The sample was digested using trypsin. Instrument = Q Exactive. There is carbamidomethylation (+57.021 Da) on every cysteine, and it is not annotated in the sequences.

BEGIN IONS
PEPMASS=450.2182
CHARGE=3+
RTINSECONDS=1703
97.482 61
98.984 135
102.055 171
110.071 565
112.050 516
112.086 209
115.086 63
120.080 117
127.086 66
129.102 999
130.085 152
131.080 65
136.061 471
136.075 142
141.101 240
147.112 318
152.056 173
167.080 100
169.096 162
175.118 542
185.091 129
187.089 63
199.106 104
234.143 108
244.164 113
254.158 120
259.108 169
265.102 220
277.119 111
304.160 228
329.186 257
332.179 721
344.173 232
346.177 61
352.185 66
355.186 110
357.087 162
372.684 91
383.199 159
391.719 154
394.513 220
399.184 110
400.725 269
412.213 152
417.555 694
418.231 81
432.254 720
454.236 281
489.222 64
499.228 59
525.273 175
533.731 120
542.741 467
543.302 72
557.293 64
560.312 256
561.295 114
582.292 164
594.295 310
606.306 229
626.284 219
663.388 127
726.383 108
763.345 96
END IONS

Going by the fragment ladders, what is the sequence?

Taking the precursor at m/z 450.2182 with its charge of 3+, we get a neutral mass of 1347.633 Da.

y series, reading in from the C-terminus, initial value water plus a proton (19.018):
y1 175.118: +156.100 = R
y2 304.160: +129.042 = E
y3 432.254: +128.094 = K
y4 560.312: +128.058 = Q
Beyond the last y ion, up to the whole peptide (MH+): 788.33 = a gap of unknown composition

b series read N-terminus first; origin at a proton (1.007):
b2 254.158: +253.151 = a gap that fits P + R (order open)
b3 383.199: +129.041 = E
b4 454.236: +71.037 = A
b5 525.273: +71.037 = A

b 525.273 plus y 560.312 differs from the neutral mass plus two protons by 264.06 = a gap of unknown composition

These singly charged ions give only part of the sequence: <253.151>EAA<264.06>QKER.

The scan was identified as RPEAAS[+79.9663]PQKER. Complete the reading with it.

Gap 253.151 -> RP (253.154)
Gap 264.06 -> S[+79.9663]P (264.051)
Calculated mass 1347.630 Da; observed 1347.633 Da.

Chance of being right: 0.99
Fragment assignments: y1 +R at 175.12 | y2 +E at 304.16 | y3 +K at 432.25 | y4 +Q at 560.31 | y5++ +P at 329.19 | b2 +RP at 254.16 | b3 +E at 383.20 | b4 +A at 454.24 | b5 +A at 525.27 | y6-H3PO4 at 726.38 | b6-H3PO4 at 594.30 | b7-H3PO4++ at 346.18 | prec-H3PO4+++ at 417.56 | imm E at 102.06 | imm R-NH3 at 112.09